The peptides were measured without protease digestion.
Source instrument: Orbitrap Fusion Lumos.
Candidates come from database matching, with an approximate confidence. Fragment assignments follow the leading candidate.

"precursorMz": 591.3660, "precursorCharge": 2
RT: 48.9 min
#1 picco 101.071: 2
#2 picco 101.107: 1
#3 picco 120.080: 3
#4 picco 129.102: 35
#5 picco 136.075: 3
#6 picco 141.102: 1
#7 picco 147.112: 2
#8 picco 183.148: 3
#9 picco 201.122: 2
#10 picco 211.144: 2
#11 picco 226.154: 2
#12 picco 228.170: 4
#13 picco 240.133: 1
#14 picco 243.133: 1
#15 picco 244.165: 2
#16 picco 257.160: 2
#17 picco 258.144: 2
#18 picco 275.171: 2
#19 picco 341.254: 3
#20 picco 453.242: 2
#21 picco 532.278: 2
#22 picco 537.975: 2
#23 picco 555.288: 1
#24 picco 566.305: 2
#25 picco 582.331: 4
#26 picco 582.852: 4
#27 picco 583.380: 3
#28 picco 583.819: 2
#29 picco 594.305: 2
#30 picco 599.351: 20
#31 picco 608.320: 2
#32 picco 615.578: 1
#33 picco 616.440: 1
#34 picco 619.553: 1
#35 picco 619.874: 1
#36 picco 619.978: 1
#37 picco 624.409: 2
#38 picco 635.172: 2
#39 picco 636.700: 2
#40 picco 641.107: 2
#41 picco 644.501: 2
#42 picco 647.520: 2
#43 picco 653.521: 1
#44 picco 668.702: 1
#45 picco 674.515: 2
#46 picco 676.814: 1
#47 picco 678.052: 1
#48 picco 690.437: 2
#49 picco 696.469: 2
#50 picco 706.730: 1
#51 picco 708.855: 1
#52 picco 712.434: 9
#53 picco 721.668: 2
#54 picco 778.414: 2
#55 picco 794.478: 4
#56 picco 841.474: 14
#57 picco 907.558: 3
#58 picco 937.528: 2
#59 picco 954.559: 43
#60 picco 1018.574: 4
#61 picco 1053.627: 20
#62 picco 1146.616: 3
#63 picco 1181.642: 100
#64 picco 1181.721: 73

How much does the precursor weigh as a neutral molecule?
A neutral mass of 1180.717 Da follows from (m/z − 1.00728) × 2.

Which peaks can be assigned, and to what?
mz,ion
147.112,y1
275.171,y2
599.351,y5
712.434,y6
841.474,y7
954.559,y8
1053.627,y9
228.170,b2
341.254,b3
583.380,b5
794.478,b7
907.558,b8
129.102,y1-H2O
257.160,y2-H2O
258.144,y2-NH3
937.528,y8-NH3
211.144,b2-NH3
101.107,a1
582.852,parent-NH3 2+
1181.721,parent
453.242,internal PNIQ
101.071,Imm-Q

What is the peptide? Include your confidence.
1. KVIELPNIQK [very strong]

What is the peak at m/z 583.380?
Peak m/z 583.380 -> b5: the first 5 residues (KVIEL), charge 1+.

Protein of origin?
Ubiquitin carboxyl-terminal hydrolase 11 (USP11, P51784), residues 182 to 191.